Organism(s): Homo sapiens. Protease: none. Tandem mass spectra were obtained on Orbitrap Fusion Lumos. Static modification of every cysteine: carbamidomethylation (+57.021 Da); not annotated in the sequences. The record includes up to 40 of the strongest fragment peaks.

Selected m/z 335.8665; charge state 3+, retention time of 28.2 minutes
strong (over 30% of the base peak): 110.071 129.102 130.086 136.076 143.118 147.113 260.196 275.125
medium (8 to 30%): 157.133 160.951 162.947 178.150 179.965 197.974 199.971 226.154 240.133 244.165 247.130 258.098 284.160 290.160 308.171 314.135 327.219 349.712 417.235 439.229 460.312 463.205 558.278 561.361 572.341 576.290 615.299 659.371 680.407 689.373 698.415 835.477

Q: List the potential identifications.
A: GLHHTSLLK
Estimated confidence: 0.99

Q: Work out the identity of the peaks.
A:
| m/z | ion |
|---|---|
| 147.113 | y1 |
| 260.196 | y2 |
| 460.312 | y4 |
| 561.361 | y5 |
| 698.415 | y6 |
| 349.712 | y6^2+ |
| 835.477 | y7 |
| 308.171 | b3 |
| 129.102 | y1-H2O |
| 130.086 | y1-NH3 |
| 680.407 | y6-H2O |
| 290.160 | b3-H2O |
| 615.299 | b6-H2O |
| 143.118 | a2 |
| 247.130 | int HH-CO |
| 275.125 | int HH |
| 439.229 | int HTSL |
| 463.205 | int HHTS |
| 110.071 | imm H |

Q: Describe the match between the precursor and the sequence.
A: That is an error of +0.9 ppm, since the calculated m/z is 335.8662.

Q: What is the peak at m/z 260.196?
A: What appears at m/z 260.196 is y2, namely the last 2 residues (LK), charge 1+.

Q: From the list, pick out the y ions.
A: y1, y2, y4, y5, y6 and y7.